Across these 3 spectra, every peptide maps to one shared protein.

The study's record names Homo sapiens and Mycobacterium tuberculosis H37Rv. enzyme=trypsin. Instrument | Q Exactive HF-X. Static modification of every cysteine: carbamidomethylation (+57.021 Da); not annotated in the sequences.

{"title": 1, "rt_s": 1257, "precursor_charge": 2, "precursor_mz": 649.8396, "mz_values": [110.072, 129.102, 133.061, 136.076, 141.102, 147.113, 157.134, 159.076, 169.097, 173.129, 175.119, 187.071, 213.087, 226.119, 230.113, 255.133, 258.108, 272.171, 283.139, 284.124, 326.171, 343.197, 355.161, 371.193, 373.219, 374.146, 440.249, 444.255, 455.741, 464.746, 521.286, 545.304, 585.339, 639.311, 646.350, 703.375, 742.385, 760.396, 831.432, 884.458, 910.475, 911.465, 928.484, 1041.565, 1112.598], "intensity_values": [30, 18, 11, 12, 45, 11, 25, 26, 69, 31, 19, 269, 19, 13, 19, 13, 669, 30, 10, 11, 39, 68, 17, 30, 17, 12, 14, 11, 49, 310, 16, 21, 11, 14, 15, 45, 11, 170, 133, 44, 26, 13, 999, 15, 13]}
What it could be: {"GEALPAGGTTATPR": "99%"}
Identified fragments: 175.12 is y1; 272.17 is y2; 373.22 is y3; 444.26 is y4; 545.30 is y5; 646.35 is y6; 703.38 is y7; 760.40 is y8; 831.43 is y9; 928.48 is y10; 464.75 is y10(2+); 1041.57 is y11; 521.29 is y11(2+); 1112.60 is y12; 187.07 is b2; 258.11 is b3; 371.19 is b4; 742.39 is y8-18; 910.48 is y10-18; 911.47 is y10-17; 455.74 is y10-18(2+); 159.08 is a2; 230.11 is a3; 343.20 is a4; 141.10 is PA-28 internal; 169.10 is PA internal; 226.12 is PAG internal; 283.14 is PAGG internal

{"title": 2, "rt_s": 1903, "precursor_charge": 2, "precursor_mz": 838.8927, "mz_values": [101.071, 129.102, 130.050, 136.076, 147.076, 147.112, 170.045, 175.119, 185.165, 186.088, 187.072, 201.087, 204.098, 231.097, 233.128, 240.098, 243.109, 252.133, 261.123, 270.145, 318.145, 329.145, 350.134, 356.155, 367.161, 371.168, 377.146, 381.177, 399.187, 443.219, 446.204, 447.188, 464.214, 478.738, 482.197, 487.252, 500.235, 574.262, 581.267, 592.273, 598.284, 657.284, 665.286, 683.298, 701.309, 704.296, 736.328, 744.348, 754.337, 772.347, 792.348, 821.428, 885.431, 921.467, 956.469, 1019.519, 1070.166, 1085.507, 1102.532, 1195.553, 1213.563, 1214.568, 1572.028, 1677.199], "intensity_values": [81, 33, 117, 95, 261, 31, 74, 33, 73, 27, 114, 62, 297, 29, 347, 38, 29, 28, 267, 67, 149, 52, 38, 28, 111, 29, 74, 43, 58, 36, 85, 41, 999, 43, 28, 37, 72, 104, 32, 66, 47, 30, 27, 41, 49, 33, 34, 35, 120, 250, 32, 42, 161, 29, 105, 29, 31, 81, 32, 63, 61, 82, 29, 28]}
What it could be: {"PATETSGGAIAEQPYGQ": "99%"}
Identified fragments: 147.08 is y1; 204.10 is y2; 367.16 is y3; 464.21 is y4; 592.27 is y5; 792.35 is y7; 270.15 is b3; 399.19 is b4; 500.24 is b5; 701.31 is b8; 772.35 is b9; 885.43 is b10; 956.47 is b11; 1085.51 is b12; 1213.56 is b13; 130.05 is y1-17; 186.09 is y2-18; 187.07 is y2-17; 350.13 is y3-17; 446.20 is y4-18; 447.19 is y4-17; 252.13 is b3-18; 381.18 is b4-18; 683.30 is b8-18; 754.34 is b9-18; 1195.55 is b13-18; 744.35 is a9; 201.09 is AE internal; 231.10 is TE internal; 233.13 is PY-28 internal; 261.12 is PY internal; 318.15 is PYG internal; 329.15 is AEQ internal; 101.07 is imm. Q; 136.08 is imm. Y; 1214.57 is b13 iso1

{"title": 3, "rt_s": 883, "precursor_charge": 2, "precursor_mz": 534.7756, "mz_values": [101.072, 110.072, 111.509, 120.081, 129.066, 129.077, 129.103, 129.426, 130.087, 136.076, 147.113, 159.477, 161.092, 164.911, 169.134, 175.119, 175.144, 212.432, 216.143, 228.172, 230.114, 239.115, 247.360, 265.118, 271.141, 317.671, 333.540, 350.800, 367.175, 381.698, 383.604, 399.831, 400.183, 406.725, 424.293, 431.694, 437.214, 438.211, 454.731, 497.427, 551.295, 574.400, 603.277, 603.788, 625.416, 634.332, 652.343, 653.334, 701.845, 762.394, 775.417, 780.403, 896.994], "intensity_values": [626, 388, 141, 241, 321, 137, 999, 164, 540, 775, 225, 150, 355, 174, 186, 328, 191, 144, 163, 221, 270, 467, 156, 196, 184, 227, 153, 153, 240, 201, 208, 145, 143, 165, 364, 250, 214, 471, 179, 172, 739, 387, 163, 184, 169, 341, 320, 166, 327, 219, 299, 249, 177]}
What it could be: {"THQALTQQAA": "99%"}
Identified fragments: 161.09 is y2; 239.12 is b2; 367.18 is b3; 438.21 is b4; 551.30 is b5; 652.34 is b6; 780.40 is b7; 454.73 is b8(2+); 271.14 is y3-18; 400.18 is y4-17; 634.33 is b6-18; 317.67 is b6-18(2+); 762.39 is b7-18; 381.70 is b7-18(2+); 101.07 is imm. Q; 110.07 is imm. H

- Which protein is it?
  PspA protein (pspA, P9WHP5, Mycobacterium tuberculosis).

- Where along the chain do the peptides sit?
  THQALTQQAA (40-49), GEALPAGGTTATPR (240-253), PATETSGGAIAEQPYGQ (254-270).

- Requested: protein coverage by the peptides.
  Sequence coverage: 41/270 residues, 15%.